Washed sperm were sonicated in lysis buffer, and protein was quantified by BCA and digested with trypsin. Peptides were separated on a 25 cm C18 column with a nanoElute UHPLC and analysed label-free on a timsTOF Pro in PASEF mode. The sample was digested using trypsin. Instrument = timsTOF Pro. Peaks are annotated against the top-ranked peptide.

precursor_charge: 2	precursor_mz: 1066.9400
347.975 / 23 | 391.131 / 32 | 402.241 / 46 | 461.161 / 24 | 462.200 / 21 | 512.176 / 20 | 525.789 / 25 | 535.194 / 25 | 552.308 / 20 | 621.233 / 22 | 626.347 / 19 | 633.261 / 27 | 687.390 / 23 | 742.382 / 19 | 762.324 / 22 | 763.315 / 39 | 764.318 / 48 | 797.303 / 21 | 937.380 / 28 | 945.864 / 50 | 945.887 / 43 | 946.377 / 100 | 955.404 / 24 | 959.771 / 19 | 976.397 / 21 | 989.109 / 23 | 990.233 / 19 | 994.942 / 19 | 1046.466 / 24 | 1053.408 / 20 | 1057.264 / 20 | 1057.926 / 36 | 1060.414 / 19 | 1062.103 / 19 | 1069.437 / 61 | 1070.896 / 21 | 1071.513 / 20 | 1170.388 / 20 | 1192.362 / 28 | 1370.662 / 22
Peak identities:
552.31 → y4
955.40 → y7
945.89 → y15 2+
937.38 → y15-NH3 2+
1057.93 → precursor-H2O 2+
Candidate: ELPNSC(+57.02)NTDFDC(+57.02)QEYLK
Probability correct: 0.60
Precursor neutral mass: 2131.865 Da